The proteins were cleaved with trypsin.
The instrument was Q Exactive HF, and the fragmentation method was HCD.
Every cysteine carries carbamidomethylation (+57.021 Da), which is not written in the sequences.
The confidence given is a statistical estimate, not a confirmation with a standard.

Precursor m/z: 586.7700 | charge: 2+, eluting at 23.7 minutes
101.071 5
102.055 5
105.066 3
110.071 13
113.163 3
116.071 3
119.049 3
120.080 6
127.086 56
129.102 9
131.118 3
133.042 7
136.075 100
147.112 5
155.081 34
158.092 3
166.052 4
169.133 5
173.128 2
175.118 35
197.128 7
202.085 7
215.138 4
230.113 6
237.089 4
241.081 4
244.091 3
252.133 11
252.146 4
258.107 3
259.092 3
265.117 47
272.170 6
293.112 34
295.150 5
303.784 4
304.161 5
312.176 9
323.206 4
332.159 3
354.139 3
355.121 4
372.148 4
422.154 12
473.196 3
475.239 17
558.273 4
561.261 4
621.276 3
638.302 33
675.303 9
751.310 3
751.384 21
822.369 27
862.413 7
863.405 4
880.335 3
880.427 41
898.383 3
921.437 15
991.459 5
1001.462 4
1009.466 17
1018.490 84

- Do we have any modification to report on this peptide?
  No reportable modification.

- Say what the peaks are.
  m/z 175.118: y1
m/z 312.176: y2
m/z 475.239: y3
m/z 638.302: y4
m/z 751.384: y5
m/z 880.427: y6
m/z 1009.466: y7
m/z 293.112: b2
m/z 422.154: b3
m/z 158.092: y1-17
m/z 295.150: y2-17
m/z 621.276: y4-17
m/z 862.413: y6-18
m/z 863.405: y6-17
m/z 991.459: y7-18
m/z 265.117: a2
m/z 241.081: internal EE-18
m/z 259.092: internal EE
m/z 102.055: E immonium
m/z 110.071: H immonium
m/z 136.075: Y immonium

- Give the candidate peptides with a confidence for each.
  1) YEELYYHR	99%